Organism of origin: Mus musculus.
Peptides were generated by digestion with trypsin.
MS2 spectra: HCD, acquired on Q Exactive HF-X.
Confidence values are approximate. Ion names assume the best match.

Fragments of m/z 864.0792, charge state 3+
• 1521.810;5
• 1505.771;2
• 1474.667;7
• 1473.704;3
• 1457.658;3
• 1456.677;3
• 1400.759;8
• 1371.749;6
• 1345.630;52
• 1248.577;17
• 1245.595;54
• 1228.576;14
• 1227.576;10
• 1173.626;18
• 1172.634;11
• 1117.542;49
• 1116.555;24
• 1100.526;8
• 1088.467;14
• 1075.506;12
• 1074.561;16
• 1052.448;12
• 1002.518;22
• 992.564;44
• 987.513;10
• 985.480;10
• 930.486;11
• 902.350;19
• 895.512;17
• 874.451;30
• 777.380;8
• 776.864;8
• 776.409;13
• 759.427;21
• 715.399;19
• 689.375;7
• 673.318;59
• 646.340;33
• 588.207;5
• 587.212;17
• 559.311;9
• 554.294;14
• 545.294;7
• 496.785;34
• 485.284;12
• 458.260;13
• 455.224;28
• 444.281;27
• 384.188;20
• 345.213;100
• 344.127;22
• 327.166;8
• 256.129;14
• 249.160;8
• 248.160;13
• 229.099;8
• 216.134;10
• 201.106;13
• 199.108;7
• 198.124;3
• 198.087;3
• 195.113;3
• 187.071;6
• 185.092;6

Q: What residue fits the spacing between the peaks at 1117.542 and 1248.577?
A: Taking the difference yields 131.035, in agreement with methionine (M), residue mass 131.040.

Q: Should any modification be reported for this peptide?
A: Nope.

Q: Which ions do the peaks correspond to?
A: {"187.071": "internal GE", "198.124": "b2-H2O", "199.108": "b2-NH3", "201.106": "internal PM-CO", "216.134": "b2", "229.099": "internal PM", "248.160": "y2", "344.127": "internal PMD", "345.213": "y3", "444.281": "y4", "458.260": "b4", "545.294": "b5", "559.311": "y5", "587.212": "internal PMDQD", "646.340": "y6", "673.318": "y12²⁺", "715.399": "b7", "759.427": "y7", "874.451": "y8", "930.486": "b9", "985.480": "y9-NH3", "987.513": "b10", "1002.518": "y9", "1116.555": "b11", "1117.542": "y10", "1227.576": "b12-H2O", "1228.576": "b12-NH3", "1245.595": "b12", "1248.577": "y11", "1345.630": "y12", "1457.658": "y13-NH3", "1474.667": "y13"}

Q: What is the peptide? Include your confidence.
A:
- SKLESGLTNGEEPMDQDLSDVPTK	very strong, 99%

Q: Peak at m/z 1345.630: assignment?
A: The peak at m/z 1345.630 is the ion y12, which here means the last 12 residues (PMDQDLSDVPTK), charge 1+.